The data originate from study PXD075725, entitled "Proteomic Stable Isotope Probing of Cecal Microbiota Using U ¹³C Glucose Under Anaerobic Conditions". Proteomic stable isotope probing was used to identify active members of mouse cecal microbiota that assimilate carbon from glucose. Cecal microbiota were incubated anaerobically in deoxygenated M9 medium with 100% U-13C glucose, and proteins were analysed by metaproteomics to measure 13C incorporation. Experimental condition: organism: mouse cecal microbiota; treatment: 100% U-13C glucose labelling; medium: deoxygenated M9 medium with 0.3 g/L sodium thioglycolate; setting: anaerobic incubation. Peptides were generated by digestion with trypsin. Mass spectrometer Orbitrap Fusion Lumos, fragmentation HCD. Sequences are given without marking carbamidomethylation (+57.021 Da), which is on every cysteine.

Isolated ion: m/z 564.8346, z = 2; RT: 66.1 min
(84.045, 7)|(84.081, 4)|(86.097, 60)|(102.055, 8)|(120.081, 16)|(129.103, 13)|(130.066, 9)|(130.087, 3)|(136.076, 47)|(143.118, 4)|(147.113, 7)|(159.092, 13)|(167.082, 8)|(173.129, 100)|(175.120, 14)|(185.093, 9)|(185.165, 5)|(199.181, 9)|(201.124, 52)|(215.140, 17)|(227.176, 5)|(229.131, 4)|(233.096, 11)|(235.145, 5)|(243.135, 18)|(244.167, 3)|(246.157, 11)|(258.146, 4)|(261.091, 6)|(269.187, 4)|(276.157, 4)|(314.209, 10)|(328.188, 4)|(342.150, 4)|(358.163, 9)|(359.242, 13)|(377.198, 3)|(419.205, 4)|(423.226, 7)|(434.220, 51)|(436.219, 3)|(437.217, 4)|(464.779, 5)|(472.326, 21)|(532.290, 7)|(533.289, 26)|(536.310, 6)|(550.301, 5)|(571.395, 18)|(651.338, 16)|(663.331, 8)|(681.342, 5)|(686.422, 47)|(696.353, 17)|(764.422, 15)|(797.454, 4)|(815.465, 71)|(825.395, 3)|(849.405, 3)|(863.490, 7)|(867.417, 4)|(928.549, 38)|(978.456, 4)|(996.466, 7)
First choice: SLIEDVILAR, 0.99
PTMs: none; Formula: C50H89N13O16; Calculated monoisotopic mass: 1127.6550 Da; Precursor mass error: -0.3 ppm; Intensity explained: 55%; Bond coverage: 8 of 9; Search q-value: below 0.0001; Measured neutral mass: 1127.655 Da
Peak assignments: 84.045 E-18 immonium, 86.097 L/I immonium, 102.055 E immonium, 173.129 a2, 175.120 y1, 199.181 int(LI-28), 201.124 b2, 227.176 int(LI), 229.131 y2-17, 246.157 y2, 314.209 b3, 328.188 int(DVI), 358.163 int(IED), 359.242 y3, 464.779 y8^2, 472.326 y4, 571.395 y5, 686.422 y6, 797.454 y7-18, 815.465 y7, 928.549 y8
Probably co-isolated: ELGHIMWEYVGMAR (3+, m/z 564.61): 243.135 b2, 377.198 y3, 434.220 y4, 437.217 b4, 533.289 y5, 550.301 b5, 681.342 b6, 696.353 y6, 825.395 y7, 867.417 b7, 996.466 b8